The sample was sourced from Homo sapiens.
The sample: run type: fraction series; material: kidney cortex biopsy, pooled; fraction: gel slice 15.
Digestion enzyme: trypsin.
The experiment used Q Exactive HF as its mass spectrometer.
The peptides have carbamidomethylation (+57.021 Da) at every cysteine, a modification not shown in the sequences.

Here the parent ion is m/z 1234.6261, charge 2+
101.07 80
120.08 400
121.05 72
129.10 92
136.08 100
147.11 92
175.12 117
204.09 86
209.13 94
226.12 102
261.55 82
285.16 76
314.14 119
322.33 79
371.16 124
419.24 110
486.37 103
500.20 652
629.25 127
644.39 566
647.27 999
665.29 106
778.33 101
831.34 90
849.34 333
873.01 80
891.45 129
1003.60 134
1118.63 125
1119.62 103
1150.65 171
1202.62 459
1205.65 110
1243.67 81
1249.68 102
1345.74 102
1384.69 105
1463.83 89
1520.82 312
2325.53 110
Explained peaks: 147.11 [y1], 486.37 [y4], 1150.65 [y9], 1463.83 [y12], 1520.82 [y13], 314.14 [b3], 371.16 [b4], 500.20 [b5], 647.27 [b6], 849.34 [b8], 129.10 [y1-H2O], 629.25 [b6-H2O], 831.34 [b8-H2O], 226.12 [int. PQ], 665.29 [int. PQFYE], 101.07 [Imm-Q], 120.08 [Imm-F], 136.08 [Imm-Y]
Candidates: {"[Delta:H(2)C(2)]-TADGEFMAVGAIEPQFYELLIK": "40%"}